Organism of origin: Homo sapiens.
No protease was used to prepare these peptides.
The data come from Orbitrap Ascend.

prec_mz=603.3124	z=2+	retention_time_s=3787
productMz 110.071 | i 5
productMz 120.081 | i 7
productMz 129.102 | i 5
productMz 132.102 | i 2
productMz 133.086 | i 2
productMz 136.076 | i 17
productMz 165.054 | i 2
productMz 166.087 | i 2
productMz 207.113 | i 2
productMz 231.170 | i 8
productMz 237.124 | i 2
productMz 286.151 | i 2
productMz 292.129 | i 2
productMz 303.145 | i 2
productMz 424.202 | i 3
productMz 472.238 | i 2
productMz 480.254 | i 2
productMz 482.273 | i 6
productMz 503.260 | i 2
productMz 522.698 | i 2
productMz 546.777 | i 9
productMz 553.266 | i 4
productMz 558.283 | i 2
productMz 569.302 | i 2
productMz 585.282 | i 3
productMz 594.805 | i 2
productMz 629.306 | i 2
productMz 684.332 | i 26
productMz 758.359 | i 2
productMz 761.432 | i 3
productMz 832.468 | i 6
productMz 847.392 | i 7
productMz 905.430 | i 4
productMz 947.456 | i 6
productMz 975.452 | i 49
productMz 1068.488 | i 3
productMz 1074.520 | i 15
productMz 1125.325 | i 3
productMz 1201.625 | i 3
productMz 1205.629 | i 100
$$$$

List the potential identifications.
REPVSDYQVL
How sure: 99%
Other candidates: none in contention

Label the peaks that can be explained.
m/z 132.102: y1
m/z 231.170: y2
m/z 286.151: b2
m/z 482.273: b4
m/z 569.302: b5
m/z 684.332: b6
m/z 847.392: b7
m/z 424.202: b7^2+
m/z 975.452: b8
m/z 1074.520: b9
m/z 947.456: a8
m/z 292.129: int YQ
m/z 136.076: immonium Y

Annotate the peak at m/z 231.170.
The signal at m/z 231.170 is annotated y2: the last 2 residues (VL), charge 1+.